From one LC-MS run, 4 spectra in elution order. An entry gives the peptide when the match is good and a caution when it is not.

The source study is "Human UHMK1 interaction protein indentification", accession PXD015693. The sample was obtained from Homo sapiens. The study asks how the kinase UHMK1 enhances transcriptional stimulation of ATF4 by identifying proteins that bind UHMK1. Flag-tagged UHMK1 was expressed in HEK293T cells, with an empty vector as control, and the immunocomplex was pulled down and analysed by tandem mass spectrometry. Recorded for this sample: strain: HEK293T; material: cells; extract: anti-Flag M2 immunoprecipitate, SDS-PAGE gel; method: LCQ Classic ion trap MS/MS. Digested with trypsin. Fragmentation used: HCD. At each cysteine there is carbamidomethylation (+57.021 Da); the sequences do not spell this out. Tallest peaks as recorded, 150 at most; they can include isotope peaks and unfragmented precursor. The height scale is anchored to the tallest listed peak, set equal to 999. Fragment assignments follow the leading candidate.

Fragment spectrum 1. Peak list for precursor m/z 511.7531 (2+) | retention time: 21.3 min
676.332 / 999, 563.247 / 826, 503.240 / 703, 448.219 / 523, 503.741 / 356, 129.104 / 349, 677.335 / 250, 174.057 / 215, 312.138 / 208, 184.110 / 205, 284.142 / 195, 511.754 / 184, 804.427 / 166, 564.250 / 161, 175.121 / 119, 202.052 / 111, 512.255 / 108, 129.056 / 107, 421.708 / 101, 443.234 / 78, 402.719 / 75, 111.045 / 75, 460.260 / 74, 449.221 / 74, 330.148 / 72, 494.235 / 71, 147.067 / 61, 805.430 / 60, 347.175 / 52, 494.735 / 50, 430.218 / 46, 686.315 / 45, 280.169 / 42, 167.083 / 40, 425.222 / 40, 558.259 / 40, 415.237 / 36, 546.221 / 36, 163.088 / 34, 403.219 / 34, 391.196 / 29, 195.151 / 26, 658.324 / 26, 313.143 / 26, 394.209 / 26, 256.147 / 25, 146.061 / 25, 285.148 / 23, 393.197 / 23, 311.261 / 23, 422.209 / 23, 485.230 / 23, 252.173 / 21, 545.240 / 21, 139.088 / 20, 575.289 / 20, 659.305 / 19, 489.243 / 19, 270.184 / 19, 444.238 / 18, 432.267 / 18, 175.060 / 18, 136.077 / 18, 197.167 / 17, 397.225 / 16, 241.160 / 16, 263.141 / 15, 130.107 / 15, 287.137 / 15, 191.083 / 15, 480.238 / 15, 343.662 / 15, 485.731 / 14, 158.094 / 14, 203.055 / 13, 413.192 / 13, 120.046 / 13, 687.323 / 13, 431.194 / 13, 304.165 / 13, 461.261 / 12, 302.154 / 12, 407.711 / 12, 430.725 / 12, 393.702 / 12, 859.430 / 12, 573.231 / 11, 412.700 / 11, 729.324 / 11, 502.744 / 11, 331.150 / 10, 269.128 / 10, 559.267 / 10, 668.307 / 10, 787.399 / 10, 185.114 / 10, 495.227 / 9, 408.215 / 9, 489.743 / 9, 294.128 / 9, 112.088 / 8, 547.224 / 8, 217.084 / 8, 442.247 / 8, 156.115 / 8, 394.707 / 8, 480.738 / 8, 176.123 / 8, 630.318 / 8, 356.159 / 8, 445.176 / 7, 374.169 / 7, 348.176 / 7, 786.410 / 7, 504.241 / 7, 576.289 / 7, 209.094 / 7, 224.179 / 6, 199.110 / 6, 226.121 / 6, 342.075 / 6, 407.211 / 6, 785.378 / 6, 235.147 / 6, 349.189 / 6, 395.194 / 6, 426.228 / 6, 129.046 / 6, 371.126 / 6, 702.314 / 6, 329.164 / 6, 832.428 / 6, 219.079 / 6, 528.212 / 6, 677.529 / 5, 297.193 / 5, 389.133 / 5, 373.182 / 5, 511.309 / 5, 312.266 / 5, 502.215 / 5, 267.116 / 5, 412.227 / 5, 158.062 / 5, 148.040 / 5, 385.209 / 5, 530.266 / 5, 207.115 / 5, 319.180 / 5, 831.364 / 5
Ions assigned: 175.12 = y1; 304.17 = y2; 391.20 = y3; 448.22 = y4; 563.25 = y5; 676.33 = y6; 804.43 = y7; 402.72 = y7++; 347.18 = b2; 460.26 = b3; 575.29 = b4; 158.09 = y1-NH3; 287.14 = y2-NH3; 373.18 = y3-H2O; 374.17 = y3-NH3; 431.19 = y4-NH3; 545.24 = y5-H2O; 546.22 = y5-NH3; 658.32 = y6-H2O; 659.31 = y6-NH3; 787.40 = y7-NH3; 394.21 = y7-NH3++; 329.16 = b2-H2O; 330.15 = b2-NH3; 442.25 = b3-H2O; 443.23 = b3-NH3; 558.26 = b4-NH3; 702.31 = b6-NH3; 831.36 = b7-NH3; 191.08 = a1; 319.18 = a2; 432.27 = a3; 502.74 = parent-H2O++; 503.24 = parent-NH3++; 511.75 = parent++; 217.08 = internal-SE; 389.13 = internal-DGSE; 112.09 = R-NH3 immonium; 176.12 = y1 isotope; 331.15 = b2-NH3 isotope; 348.18 = b2 isotope; 394.71 = y7-NH3++ isotope; 403.22 = y7++ isotope; 444.24 = b3-NH3 isotope; 449.22 = y4 isotope; 461.26 = b3 isotope; 503.74 = parent-NH3++ isotope; 504.24 = parent-NH3++ 2nd isotope; 512.26 = parent++ isotope; 547.22 = y5-NH3 isotope; 559.27 = b4-NH3 isotope; 564.25 = y5 isotope; 576.29 = b4 isotope; 677.34 = y6 isotope; 805.43 = y7 isotope
Best hit: W[+31.9898]KIDGSER, 90%
Monoisotopic mass: 1021.4829 Da
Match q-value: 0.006

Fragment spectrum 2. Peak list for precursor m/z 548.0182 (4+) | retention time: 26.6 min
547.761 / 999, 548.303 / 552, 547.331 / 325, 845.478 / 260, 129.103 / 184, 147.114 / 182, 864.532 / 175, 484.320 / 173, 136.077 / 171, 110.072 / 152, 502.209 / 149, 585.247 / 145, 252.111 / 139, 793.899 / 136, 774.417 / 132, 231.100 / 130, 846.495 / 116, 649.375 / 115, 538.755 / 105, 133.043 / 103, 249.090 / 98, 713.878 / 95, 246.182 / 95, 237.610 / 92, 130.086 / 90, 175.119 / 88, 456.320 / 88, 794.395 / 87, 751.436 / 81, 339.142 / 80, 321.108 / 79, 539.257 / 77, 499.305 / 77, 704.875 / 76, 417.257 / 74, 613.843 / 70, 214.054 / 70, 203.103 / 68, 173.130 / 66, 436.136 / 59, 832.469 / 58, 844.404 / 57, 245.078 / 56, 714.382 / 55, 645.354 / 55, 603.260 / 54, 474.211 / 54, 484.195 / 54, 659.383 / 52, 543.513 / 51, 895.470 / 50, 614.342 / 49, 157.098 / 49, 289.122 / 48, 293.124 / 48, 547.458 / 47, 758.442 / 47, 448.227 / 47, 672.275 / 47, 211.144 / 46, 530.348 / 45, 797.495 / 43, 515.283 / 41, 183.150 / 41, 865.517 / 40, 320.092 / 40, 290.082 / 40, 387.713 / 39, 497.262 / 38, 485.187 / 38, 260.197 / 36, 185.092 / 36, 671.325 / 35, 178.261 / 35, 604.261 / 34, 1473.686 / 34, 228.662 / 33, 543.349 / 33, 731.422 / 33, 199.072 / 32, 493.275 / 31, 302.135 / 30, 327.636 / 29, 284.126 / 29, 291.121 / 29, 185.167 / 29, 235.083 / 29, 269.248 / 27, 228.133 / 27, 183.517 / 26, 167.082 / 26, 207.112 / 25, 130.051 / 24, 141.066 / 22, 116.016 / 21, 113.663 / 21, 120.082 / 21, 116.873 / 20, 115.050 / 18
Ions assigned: 147.11 = y1; 246.18 = y2; 456.32 = y4; 228.66 = y4++; 543.35 = y5; 731.42 = y7; 832.47 = y8; 613.84 = y11++; 713.88 = y13++; 793.90 = y14++; 844.40 = y15++; 252.11 = b2; 339.14 = b3; 502.21 = b4; 603.26 = b5; 302.14 = b5++; 129.10 = y1-H2O; 130.09 = y1-NH3; 704.88 = y13-H2O++; 235.08 = b2-NH3; 484.20 = b4-H2O; 485.19 = b4-NH3; 585.25 = b5-H2O; 293.12 = b5-H2O++; 474.21 = a4; 543.51 = parent-H2O++++; 110.07 = H immonium; 133.04 = C(cam) immonium; 136.08 = Y immonium; 604.26 = b5 isotope; 614.34 = y11++ isotope; 714.38 = y13++ isotope; 794.40 = y14++ isotope
Best hit: HNSYTCEAT[+27.9949]HKTSTSPIVK, 50%; or HNSYTCEATHK[+27.9949]TSTSPIVK, 30%; or HNSYTCEATHKT[+27.9949]STSPIVK, 5%
The site of the modification is ambiguous.

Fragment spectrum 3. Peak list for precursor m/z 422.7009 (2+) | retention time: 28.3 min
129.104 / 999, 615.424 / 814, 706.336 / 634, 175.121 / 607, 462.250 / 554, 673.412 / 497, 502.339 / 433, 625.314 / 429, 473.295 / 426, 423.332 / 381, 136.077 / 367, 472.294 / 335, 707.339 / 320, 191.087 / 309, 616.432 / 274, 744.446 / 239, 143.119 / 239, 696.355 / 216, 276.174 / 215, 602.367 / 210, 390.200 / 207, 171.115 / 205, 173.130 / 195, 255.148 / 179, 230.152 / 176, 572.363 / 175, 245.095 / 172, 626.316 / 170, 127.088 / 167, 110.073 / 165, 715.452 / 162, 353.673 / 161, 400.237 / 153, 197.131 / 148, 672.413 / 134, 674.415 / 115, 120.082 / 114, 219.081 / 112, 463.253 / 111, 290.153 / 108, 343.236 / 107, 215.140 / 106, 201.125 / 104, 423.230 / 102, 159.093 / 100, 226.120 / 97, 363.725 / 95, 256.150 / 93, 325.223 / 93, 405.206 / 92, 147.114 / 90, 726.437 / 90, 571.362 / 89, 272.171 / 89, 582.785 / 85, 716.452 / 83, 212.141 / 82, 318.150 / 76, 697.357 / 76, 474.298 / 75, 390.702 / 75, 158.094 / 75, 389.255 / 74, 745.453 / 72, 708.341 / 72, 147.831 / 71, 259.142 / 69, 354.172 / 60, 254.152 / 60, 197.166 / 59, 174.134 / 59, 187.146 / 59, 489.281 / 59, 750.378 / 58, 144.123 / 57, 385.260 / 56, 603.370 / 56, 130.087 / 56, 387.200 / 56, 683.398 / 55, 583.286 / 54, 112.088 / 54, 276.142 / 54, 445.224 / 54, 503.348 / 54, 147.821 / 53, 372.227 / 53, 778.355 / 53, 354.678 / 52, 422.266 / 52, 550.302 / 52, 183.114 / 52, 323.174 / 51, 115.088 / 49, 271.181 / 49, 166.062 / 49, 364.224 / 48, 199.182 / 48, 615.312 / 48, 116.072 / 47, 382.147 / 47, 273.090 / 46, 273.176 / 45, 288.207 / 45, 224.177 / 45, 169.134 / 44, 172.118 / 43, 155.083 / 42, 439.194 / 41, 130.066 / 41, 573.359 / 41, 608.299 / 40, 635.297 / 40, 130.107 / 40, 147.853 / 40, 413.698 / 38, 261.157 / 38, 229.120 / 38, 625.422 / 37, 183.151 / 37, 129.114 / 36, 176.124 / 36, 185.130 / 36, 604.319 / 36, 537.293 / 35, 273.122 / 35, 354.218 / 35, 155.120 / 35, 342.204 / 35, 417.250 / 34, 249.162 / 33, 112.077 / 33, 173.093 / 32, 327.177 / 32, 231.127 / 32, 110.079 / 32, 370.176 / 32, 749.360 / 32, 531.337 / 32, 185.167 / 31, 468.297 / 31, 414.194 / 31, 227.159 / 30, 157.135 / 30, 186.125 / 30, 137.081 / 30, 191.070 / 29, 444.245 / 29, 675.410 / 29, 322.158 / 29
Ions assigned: no assignments
Best hit: no peptide assigned

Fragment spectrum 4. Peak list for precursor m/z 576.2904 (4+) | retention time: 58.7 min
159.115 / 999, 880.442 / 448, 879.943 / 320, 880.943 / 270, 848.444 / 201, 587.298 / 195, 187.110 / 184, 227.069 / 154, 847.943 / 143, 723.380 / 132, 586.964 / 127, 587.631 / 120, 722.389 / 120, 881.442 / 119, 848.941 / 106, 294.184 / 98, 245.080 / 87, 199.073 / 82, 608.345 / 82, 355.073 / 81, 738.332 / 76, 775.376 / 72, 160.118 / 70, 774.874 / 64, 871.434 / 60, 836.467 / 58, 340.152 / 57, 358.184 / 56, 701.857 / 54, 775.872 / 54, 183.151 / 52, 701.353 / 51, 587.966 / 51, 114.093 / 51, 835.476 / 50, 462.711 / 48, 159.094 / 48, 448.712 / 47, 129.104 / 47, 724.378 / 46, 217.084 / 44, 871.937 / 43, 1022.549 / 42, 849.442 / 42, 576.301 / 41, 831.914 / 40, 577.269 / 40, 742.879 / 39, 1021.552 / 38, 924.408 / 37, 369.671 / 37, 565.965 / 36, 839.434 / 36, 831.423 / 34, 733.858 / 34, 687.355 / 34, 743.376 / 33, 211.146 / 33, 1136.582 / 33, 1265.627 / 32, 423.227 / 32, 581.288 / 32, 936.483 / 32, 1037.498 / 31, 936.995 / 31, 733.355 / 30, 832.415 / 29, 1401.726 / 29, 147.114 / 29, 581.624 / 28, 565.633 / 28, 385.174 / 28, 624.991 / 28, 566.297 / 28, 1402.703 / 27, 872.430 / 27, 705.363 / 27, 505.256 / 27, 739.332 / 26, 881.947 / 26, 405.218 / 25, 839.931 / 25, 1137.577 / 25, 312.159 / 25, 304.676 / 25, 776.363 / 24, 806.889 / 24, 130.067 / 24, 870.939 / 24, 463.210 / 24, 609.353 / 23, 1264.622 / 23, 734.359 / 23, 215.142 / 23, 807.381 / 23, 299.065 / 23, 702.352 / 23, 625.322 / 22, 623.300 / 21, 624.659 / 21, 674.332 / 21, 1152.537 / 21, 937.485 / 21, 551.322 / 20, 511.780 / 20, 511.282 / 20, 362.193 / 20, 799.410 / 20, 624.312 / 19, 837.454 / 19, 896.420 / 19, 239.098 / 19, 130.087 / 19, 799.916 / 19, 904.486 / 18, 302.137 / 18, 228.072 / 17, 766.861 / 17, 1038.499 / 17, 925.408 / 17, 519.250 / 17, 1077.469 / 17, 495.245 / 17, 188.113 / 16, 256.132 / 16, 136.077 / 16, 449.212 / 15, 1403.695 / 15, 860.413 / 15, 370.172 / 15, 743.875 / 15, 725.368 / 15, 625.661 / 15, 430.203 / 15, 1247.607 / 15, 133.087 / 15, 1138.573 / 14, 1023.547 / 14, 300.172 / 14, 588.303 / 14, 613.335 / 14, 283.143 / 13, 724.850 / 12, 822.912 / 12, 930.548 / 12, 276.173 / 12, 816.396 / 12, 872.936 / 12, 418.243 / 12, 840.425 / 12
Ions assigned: 147.11 = y1; 294.18 = y2; 423.23 = y3; 551.32 = y4; 608.35 = y5; 304.68 = y5++; 722.39 = y6; 835.48 = y7; 418.24 = y7++; 1021.55 = y8; 511.28 = y8++; 1136.58 = y9; 701.35 = y11++; 774.87 = y12++; 831.42 = y13++; 879.94 = y14++; 586.96 = y14+++; 936.48 = y15++; 624.66 = y15+++; 187.11 = b2; 302.14 = b3; 129.10 = y1-H2O; 130.09 = y1-NH3; 276.17 = y2-H2O; 405.22 = y3-H2O; 705.36 = y6-NH3; 1247.61 = y10-NH3; 624.31 = y10-NH3++; 742.88 = y12-CH4SO++; 847.94 = y14-CH4SO++; 870.94 = y14-H2O++; 871.43 = y14-NH3++; 904.49 = y15-CH4SO++; 159.12 = a2; 183.15 = internal-LP-CO; 211.15 = internal-LP; 217.08 = internal-S[+27.9949]E-CO; 227.07 = internal-S[+27.9949]E-H2O; 245.08 = internal-S[+27.9949]E; 300.17 = internal-WL; 358.18 = internal-PIM[+15.9949]; 495.25 = internal-PIM[+15.9949]H; 623.30 = internal-PIM[+15.9949]HQ; 738.33 = internal-PIM[+15.9949]HQD; 159.09 = W immonium; 160.12 = a2 isotope; 188.11 = b2 isotope; 228.07 = internal-S[+27.9949]E-H2O isotope; 511.78 = y8++ isotope; 587.30 = y14+++ isotope; 587.63 = y14+++ 2nd isotope; 587.97 = y14+++ 3rd isotope; 609.35 = y5 isotope; 624.99 = y15+++ isotope; 625.32 = y15+++ 2nd isotope; 625.66 = y15+++ 3rd isotope; 701.86 = y11++ isotope; 739.33 = internal-PIM[+15.9949]HQD isotope; 743.38 = y12-CH4SO++ isotope; 743.88 = y12-CH4SO++ 2nd isotope; 775.38 = y12++ isotope; 775.87 = y12++ 2nd isotope; 848.44 = y14-CH4SO++ isotope; 848.94 = y14-CH4SO++ 2nd isotope; 849.44 = y14-CH4SO++ 3rd isotope; 871.94 = y14-NH3++ isotope; 872.43 = y14-NH3++ 2nd isotope; 872.94 = y14-NH3++ 3rd isotope; 880.44 = y14++ isotope; 880.94 = y14++ 2nd isotope; 881.44 = y14++ 3rd isotope; 1022.55 = y8 isotope; 1023.55 = y8 2nd isotope; 1137.58 = y9 isotope; 1138.57 = y9 2nd isotope
Best hit: SVS[+27.9949]ELPIM[+15.9949]HQDWLNGKEFK, 70%; or [+27.9949]-SVSELPIM[+15.9949]HQDWLNGKEFK, 15%
The site of the modification is ambiguous.